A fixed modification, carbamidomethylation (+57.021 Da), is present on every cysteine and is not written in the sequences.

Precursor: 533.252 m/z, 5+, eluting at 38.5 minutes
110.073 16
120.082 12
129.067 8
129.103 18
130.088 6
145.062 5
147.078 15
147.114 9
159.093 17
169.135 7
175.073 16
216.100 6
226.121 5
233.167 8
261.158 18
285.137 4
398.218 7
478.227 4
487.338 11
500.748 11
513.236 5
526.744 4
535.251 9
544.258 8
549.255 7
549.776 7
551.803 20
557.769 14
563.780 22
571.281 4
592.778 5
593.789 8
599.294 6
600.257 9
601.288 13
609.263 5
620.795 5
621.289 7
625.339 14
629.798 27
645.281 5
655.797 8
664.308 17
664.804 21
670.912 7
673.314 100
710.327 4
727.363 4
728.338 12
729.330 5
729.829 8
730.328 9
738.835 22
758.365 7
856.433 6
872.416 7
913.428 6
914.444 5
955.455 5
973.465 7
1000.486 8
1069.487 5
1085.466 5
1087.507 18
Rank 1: SSWFHLNTNVMSGSNGSKENSHNK
Estimated confidence: 0.99
Modifications: none; Molecular formula: C111H168N36O39S; Theoretical neutral mass: 2661.1990 Da; Explained intensity: 76%; Cleavages seen: 18 of 23; Protein: ADP-ribose pyrophosphatase, mitochondrial (NUDT9, Q9BW91); Protein positions: 41-64; Taxon: Homo sapiens; Order taken from the database: W3-H5, G16-S17, N20-S21
Annotated peaks: 110.073 = Imm-H; 120.082 = Imm-F; 129.103 = y1-H2O+; 130.088 = y1-NH3+; 145.062 = int. SG; 147.078 = a2+; 147.114 = y1+; 159.093 = Imm-W; 175.073 = b2+; 216.100 = int. NT; 261.158 = y2+; 285.137 = int. FH; 398.218 = y3+; 478.227 = b8-H2O++; 500.748 = y9++; 535.251 = b9-H2O++; 544.258 = b9++; 549.255 = y10-NH3++; 557.769 = y10++; 592.778 = y11-NH3++; 593.789 = b10++; 599.294 = y5+; 601.288 = y11++; 620.795 = y12-H2O++; 621.289 = y12-NH3++; 629.798 = y12++; 645.281 = b5+; 664.308 = y13-H2O++; 664.804 = y13-NH3++; 673.314 = y13++; 710.327 = y6-H2O+; 728.338 = y6+; 729.829 = y14-H2O++; 730.328 = y14-NH3++; 738.835 = y14++; 758.365 = b6+; 856.433 = y7+; 872.416 = b7+; 955.455 = b8-H2O+; 973.465 = b8+; 1000.486 = y9+; 1069.487 = b9-H2O+; 1087.507 = b9+

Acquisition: Species of origin: Homo sapiens. Which fragmentation method? HCD.